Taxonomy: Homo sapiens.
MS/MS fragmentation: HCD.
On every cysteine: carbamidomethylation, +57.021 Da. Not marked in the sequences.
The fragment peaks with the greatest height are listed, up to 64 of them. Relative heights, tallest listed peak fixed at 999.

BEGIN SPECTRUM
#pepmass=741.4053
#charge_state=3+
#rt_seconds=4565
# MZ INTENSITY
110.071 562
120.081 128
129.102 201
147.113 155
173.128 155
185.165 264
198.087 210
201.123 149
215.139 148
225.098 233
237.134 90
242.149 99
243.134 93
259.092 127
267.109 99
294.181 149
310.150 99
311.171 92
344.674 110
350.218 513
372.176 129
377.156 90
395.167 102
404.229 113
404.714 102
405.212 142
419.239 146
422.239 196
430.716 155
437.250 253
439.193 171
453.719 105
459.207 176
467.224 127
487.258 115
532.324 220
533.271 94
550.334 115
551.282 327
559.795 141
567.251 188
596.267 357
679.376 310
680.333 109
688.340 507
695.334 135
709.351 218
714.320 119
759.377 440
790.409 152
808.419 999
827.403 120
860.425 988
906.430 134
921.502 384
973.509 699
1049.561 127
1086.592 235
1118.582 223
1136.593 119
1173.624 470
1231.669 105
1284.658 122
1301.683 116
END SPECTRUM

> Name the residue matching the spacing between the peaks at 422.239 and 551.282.
gap=129.043; residue=glutamate (E); residue mass=129.043

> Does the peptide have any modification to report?
No.

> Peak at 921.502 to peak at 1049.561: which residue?
Peak-to-peak difference 128.059; matches glutamine (Q), residue mass 128.059.

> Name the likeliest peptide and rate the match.
IVHSIEEIQSLITAHEQFK (probable)

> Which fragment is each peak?
808.419: b7, 860.425: y7, 973.509: y8, 110.071: imm. H, 350.218: b3, 688.340: y5, 1173.624: y10, 759.377: y6, 921.502: b8, 551.282: y4, 679.376: b6, 185.165: a2, 437.250: b4, 1086.592: y9, 225.098: internal-HS, 1118.582: b10-H2O, 532.324: b5-H2O, 129.102: y1-H2O, 422.239: y3, 459.207: internal-SIEE, 439.193: internal-TAHE, 173.128: internal-SI-CO, 147.113: y1, 430.716: y7²⁺, 790.409: b7-H2O, 294.181: y2, 201.123: internal-SI, 215.139: internal-IT, 419.239: b4-H2O, 405.212: y3-NH3, 559.795: b10-H2O²⁺, 372.176: internal-IEE, 120.081: imm. F, 259.092: internal-EE, 467.224: internal-HSIE, 1049.561: b9, 1284.658: y11-NH3, 1136.593: b10, 1301.683: y11, 487.258: y8²⁺, 550.334: b5, 404.229: y3-H2O, 344.674: y5²⁺, 1231.669: b11-H2O, 395.167: internal-HEQ, 404.714: b7²⁺, 267.109: internal-HE, 242.149: internal-IQ, 310.150: internal-TAH, 533.271: y4-H2O, 243.134: internal-IE, 237.134: internal-VH, 377.156: internal-HEQ-H2O

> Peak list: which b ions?
b3, b4, b5, b6, b7, b8, b9 and b10.

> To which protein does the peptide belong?
Alpha-actinin-2 (ACTN2, P35609), residues 544 to 562.

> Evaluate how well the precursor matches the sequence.
Calculation gives m/z 741.3987, hence an error of +8.9 ppm.